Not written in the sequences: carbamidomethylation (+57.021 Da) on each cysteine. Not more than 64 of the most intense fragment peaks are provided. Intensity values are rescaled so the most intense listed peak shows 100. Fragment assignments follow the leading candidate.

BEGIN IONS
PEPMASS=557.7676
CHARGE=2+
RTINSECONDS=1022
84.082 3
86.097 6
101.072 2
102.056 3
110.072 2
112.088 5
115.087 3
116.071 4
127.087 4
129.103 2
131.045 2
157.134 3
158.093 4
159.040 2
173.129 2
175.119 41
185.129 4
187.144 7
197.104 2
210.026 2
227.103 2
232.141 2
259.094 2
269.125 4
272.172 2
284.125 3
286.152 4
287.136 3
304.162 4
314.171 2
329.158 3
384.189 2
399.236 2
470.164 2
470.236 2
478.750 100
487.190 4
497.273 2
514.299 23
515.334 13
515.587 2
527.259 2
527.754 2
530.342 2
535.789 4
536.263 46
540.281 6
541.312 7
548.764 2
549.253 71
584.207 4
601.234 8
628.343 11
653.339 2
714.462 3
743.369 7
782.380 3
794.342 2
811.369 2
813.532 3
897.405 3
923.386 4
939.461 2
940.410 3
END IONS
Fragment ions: {"immonium L/I": 86.097, "immonium E": 102.056, "immonium R-NH3": 112.088, "a1": 131.045, "y1-NH3": 158.093, "b1": 159.040, "y1": 175.119, "y2-H2O": 286.152, "y2-NH3": 287.136, "y2": 304.162, "int(GRD)": 329.158, "y3-H2O": 399.236, "b4-NH3": 470.164, "y8-NH3^2+": 470.236, "y8^2+": 478.750, "b4": 487.190, "y4-NH3": 497.273, "y4": 514.299, "p-H2O^2+": 548.764, "p-NH3^2+": 549.253, "b5-NH3": 584.207, "b5": 601.234, "y5": 628.343, "y6": 743.369, "b7-NH3": 794.342, "b7": 811.369, "b8-NH3": 923.386, "y8-NH3": 939.461, "b8": 940.410}
Peptide: [+43.0058]-DGRDNPLER - 85%
Mods: carbamylation on the N-terminus
Formula: C43H71N17O18
Calculated monoisotopic mass: 1113.5163 Da
Precursor mass error: +3.9 ppm
Intensity explained: 67%
Bonds covered: 6 of 8
Species: Candidatus Nitrospira

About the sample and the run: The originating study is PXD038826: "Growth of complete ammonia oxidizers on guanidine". Sample species: Candidatus Nitrospira inopinata. Proteins were digested with trypsin. MS/MS on Q Exactive HF, fragmentation by HCD.